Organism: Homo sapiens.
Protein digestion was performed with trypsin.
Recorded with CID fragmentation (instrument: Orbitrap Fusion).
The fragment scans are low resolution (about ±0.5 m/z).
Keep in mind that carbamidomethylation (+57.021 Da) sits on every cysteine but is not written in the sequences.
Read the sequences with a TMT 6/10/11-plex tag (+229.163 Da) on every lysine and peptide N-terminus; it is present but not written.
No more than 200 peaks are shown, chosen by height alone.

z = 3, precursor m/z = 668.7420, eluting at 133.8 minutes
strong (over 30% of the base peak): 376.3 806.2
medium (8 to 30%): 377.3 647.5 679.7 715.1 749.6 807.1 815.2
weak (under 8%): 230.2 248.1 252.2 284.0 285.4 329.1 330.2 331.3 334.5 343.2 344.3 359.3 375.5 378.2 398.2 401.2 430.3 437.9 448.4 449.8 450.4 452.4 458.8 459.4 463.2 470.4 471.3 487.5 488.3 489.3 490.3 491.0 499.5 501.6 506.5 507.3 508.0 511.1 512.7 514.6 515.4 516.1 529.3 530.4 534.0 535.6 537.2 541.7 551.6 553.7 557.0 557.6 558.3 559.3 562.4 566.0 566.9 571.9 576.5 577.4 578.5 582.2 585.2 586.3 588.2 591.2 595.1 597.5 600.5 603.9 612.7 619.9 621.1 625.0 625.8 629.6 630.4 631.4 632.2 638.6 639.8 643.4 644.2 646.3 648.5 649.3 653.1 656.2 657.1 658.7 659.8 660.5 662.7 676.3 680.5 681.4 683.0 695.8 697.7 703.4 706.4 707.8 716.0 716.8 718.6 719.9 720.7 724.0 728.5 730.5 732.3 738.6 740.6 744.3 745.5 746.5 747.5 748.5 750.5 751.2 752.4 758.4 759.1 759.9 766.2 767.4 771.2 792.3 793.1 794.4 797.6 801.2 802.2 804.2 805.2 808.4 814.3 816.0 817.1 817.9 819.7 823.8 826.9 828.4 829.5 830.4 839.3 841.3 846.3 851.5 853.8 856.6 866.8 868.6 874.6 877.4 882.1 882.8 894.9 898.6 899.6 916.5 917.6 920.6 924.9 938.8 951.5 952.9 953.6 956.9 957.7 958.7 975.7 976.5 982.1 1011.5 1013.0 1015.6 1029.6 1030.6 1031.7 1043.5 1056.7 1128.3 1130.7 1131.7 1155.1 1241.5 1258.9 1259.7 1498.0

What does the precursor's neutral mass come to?
Computed: 2003.204 Da. Method: (m/z − 1.00728) × 3.

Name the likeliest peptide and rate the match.
1) LTGSQLSITQVASIK (99%)

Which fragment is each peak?
y1 376.3
y1 isotope 377.3
y2 489.3
y2 isotope 490.3
b8-H2O++ 506.5
b8++ 515.4
b9-H2O++ 557.0
b9++ 566.0
y3 576.5
y3 isotope 577.4
y4-H2O 629.6
y4-H2O isotope 630.4
y4 647.5
y4 isotope 648.5
b11++ 679.7
b12++ 715.1
y5 746.5
y5 isotope 747.5
b13-H2O++ 749.6
b13++ 758.4
b14-H2O++ 806.2
b14++ 815.2
b8 1029.6
b8 isotope 1030.6

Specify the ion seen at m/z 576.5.
m/z 576.5 represents y3, namely the last 3 residues (SIK), charge 1+.